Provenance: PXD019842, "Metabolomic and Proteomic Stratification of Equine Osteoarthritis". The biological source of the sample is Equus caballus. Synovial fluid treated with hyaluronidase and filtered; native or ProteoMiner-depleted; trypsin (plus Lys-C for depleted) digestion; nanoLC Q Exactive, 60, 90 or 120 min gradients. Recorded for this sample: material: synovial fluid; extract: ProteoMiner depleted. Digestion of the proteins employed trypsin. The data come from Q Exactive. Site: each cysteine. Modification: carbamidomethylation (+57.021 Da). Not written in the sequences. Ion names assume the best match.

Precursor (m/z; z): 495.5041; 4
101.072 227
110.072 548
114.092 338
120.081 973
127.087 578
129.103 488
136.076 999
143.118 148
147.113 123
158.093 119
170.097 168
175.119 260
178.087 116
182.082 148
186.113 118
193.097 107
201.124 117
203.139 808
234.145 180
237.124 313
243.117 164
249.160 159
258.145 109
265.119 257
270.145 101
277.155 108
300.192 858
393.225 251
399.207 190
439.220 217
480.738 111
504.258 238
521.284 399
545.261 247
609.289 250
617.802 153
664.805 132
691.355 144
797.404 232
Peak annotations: 101.072 [imm. Q], 110.072 [imm. H], 120.081 [imm. F], 136.076 [imm. Y], 158.093 [y1-NH3+], 175.119 [y1+], 393.225 [y3+], 399.207 [b6++], 480.738 [b7++], 504.258 [y4-NH3+], 521.284 [y4+], 545.261 [b8++], 609.289 [b9++], 664.805 [b10-NH3++], 797.404 [b6+]
First choice: NFRIEHYEQQIQAFR - confident
Modifications: none; Formula: C89H131N27O25; Theoretical neutral mass: 1977.9809 Da; Error: +3.2 ppm; Backbone bonds with an ion: 7 of 14; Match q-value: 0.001; Protein: Complement component C9 (C9, P48770); Species: Equus caballus; Observed mass: 1977.987 Da